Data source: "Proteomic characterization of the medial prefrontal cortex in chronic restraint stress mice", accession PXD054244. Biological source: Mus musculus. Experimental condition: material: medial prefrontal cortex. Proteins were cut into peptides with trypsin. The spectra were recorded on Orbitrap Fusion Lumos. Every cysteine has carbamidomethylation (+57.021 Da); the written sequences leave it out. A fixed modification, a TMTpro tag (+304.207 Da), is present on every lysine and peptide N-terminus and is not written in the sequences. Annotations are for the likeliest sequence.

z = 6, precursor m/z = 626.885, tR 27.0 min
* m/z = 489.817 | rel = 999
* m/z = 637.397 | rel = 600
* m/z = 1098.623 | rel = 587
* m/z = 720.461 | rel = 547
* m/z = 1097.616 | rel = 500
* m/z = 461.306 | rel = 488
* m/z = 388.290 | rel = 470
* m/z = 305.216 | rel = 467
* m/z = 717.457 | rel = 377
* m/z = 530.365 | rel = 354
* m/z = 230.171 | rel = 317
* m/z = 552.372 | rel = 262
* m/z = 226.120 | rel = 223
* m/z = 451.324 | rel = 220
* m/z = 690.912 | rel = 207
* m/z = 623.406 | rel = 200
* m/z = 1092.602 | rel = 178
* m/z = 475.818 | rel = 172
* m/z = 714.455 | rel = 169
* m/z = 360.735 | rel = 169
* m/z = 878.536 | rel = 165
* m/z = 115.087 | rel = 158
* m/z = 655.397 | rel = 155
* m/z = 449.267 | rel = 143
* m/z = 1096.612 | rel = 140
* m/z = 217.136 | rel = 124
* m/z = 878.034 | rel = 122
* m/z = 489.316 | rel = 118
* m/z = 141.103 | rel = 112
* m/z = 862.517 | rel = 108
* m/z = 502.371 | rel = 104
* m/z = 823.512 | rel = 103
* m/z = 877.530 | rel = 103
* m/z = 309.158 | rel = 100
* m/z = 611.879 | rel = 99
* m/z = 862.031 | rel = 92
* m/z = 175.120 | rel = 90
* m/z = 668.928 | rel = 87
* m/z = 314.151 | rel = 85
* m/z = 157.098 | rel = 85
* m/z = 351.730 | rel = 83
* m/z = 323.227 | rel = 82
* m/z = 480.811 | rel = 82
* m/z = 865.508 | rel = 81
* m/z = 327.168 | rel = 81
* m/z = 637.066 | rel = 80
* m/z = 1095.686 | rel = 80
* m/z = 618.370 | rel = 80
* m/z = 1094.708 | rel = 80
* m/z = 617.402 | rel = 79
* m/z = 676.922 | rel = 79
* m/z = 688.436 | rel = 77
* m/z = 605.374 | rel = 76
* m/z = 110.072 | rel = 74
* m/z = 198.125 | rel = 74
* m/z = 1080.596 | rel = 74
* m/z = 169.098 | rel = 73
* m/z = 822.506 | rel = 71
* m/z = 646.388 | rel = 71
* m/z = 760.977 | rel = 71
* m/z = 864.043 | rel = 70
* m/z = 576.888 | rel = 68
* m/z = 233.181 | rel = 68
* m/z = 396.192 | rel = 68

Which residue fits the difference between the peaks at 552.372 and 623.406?
Difference 71.034, in line with alanine (A) (residue mass 71.037).

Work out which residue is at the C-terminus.
The residue is lysine (K).

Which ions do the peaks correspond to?
451.32 y1 +K
552.37 y2 +T
623.41 y3 +A
720.46 y4 +P
360.74 y4^2
576.89 y5^2 +K
668.93 y7^2 +SP
717.46 y8^2 +P
760.98 y9^2 +S
449.27 b2 +SG
489.82 b4^2 +PK
611.88 b6^2 +PF
655.40 b7^2 +S
690.91 b8^2 +A
637.40 b10^3 +PK
351.73 y4-H2O^2
480.81 b4-H2O^2
646.39 b7-H2O^2
309.16 PQT-H2O internal
327.17 PQT internal
617.40 SPK internal
688.44 SAPK internal
714.46 PSPK internal
305.22 whole tag

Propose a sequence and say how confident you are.
SGPKPFSAPKPQTSPSPKPATK [secure, 99%]